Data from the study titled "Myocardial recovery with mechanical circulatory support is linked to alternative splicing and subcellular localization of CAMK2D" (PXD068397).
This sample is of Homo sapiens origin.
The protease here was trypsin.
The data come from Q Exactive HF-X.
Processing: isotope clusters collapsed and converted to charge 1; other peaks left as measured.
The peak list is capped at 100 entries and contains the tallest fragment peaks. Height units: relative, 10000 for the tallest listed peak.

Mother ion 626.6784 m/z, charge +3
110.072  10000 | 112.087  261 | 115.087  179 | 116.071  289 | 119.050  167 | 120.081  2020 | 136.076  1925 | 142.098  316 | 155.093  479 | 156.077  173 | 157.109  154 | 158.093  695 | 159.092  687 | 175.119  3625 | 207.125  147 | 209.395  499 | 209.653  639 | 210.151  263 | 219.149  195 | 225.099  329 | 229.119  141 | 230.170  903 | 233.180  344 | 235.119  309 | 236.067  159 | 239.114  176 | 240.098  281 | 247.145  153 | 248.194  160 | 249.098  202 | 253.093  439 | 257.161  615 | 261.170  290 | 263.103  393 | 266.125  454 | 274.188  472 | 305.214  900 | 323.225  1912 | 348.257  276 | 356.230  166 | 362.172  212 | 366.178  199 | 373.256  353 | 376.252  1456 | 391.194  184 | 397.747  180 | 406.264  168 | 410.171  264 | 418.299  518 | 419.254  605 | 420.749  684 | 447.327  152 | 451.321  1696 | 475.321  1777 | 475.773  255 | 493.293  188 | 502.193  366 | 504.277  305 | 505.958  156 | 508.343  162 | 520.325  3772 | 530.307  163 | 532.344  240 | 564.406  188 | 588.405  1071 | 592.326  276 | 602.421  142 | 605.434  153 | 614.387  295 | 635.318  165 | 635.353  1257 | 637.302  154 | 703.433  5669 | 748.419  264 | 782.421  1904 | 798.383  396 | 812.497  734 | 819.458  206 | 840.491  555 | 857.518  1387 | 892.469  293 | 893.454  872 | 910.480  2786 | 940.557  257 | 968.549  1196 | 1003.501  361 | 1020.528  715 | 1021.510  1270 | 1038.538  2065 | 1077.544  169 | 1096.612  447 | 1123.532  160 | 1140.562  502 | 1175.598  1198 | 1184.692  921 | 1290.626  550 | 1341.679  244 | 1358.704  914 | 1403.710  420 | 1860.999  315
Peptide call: [TMTpro]-AVLDHQQFDFVVR
ID confidence: secure
Not ruled out: none found
Mods: a TMTpro tag on the N-terminus
Chemical formula: C80[13C]7H133N21[15N]2O23
Calculated mass: 1877.0120 Da
Precursor error: +0.7 ppm
Explained intensity: 72%
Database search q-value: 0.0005
From protein: Myotubularin-related protein 5 (SBF1, O95248)
Residues: 615-627
Measured neutral mass: 1877.013 Da
Order not fixed by the main ion series: none
Matched peaks:
imm H: 110.072
imm R-NH3: 112.087
imm F: 120.081
y1-H2O: 157.109
y1-NH3: 158.093
y1: 175.119
FV-CO internal: 219.149
DH-CO internal: 225.099
LD internal: 229.119
FV internal: 247.145
DH internal: 253.093
y2-NH3: 257.161
FD internal: 263.103
HQ internal: 266.125
y2: 274.188
intact tag: 305.214
a1: 348.257
y3-NH3: 356.230
DFV internal: 362.172
LDH internal: 366.178
y3: 373.256
b1: 376.252
FDF internal: 410.171
b5++: 420.749
a2: 447.327
b2: 475.321
b6-H2O++: 475.773
y4: 520.325
b3: 588.405
y5: 635.353
y10-NH3++: 637.302
b4: 703.433
y6: 782.421
a5: 812.497
b5: 840.491
y7-H2O: 892.469
y7-NH3: 893.454
y7: 910.480
a6: 940.557
b6: 968.549
y8-H2O: 1020.528
y8-NH3: 1021.510
y8: 1038.538
b7: 1096.612
y9: 1175.598
y10: 1290.626
b9-NH3: 1341.679
b9: 1358.704
y11: 1403.710